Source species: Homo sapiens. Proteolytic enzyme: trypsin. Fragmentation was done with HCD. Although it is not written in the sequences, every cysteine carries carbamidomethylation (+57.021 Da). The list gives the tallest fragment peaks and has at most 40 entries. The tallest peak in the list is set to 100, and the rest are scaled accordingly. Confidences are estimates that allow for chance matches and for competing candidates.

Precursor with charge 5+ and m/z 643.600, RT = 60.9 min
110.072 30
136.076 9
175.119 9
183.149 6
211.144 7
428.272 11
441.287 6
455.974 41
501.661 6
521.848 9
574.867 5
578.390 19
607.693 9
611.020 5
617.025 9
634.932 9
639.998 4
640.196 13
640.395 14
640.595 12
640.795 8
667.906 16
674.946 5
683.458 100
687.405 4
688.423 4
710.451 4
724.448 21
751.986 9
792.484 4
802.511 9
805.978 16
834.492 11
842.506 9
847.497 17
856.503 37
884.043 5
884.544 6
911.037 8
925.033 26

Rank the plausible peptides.
VRVLSVARPGLWLYTHPLIKLLFLPRR (99%)

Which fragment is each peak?
imm H 110.07 | imm Y 136.08 | y1+ 175.12 | int PL-CO 183.15 | int PL 211.14 | y3+ 428.27 | b8++ 441.29 | y11+++ 455.97 | y12+++ 501.66 | y8++ 521.85 | b11++ 574.87 | y9++ 578.39 | b16+++ 617.03 | y10++ 634.93 | prec-H2O^5 640.00 | prec-NH3^5 640.20 | prec-NH3^5 iso1 640.40 | prec-NH3^5 iso2 640.60 | prec-NH3^5 iso3 640.80 | b12++ 667.91 | y11-NH3++ 674.95 | y11++ 683.46 | y5+ 688.42 | b13++ 724.45 | y12++ 751.99 | y13++ 802.51 | b14++ 805.98 | b15-H2O++ 847.50 | b15++ 856.50 | y14++ 884.04 | y14++ iso1 884.54 | b16++ 925.03